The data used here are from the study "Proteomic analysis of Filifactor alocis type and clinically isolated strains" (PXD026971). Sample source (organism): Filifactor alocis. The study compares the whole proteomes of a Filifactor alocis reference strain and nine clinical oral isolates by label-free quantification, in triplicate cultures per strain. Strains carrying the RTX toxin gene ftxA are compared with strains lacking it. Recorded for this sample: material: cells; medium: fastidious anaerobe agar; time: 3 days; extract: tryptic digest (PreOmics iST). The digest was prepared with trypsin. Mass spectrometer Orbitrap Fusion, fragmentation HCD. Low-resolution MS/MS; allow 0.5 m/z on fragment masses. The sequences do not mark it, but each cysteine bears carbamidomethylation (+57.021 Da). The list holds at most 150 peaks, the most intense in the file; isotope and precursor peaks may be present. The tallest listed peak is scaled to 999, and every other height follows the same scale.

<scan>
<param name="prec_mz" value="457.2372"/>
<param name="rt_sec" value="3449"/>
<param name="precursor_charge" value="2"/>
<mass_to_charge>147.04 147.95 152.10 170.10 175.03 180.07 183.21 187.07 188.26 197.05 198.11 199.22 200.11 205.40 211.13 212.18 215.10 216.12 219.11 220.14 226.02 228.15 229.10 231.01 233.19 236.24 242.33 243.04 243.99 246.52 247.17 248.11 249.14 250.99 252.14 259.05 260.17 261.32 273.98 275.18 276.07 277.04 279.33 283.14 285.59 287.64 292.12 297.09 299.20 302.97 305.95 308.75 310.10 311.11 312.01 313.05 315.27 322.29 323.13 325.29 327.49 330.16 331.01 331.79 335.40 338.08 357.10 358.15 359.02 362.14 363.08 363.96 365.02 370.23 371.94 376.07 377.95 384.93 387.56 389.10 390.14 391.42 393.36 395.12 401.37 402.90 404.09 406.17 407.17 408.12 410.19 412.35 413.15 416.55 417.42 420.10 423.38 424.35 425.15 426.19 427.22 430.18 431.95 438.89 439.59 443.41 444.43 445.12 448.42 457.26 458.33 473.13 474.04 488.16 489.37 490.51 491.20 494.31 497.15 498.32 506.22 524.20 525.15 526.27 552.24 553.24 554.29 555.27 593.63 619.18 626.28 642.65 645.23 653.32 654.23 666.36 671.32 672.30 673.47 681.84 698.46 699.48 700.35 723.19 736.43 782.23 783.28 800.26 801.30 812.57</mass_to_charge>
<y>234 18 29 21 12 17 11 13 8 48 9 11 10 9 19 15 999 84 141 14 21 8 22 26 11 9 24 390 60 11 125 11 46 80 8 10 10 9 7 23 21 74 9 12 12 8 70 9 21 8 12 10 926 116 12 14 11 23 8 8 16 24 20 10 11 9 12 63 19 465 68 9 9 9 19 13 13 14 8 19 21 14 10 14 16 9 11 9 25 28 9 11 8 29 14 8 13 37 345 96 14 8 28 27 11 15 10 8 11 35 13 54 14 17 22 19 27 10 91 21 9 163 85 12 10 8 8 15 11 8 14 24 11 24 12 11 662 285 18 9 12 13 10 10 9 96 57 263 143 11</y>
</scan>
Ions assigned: 147.04 is y1; 310.10 is y2; 425.15 is y3; 524.20 is y4; 671.32 is y5; 800.26 is y6; 243.04 is b2; 390.14 is b3; 292.12 is y2-H2O; 407.17 is y3-H2O; 408.12 is y3-NH3; 653.32 is y5-H2O; 782.23 is y6-H2O; 215.10 is a2; 362.14 is a3; 426.19 is y3 isotope; 654.23 is y5-H2O isotope; 672.30 is y5 isotope; 801.30 is y6 isotope
Possible peptides:
- LEFVDYK (secure)
PTMs: none
Theoretical neutral mass: 912.4593 Da
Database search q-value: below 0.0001
Protein match: DNA-directed RNA polymerase subunit beta (rpoB, E8RK56)
Residues: 64-70
Taxon: Filifactor alocis
Neutral mass: 912.460 Da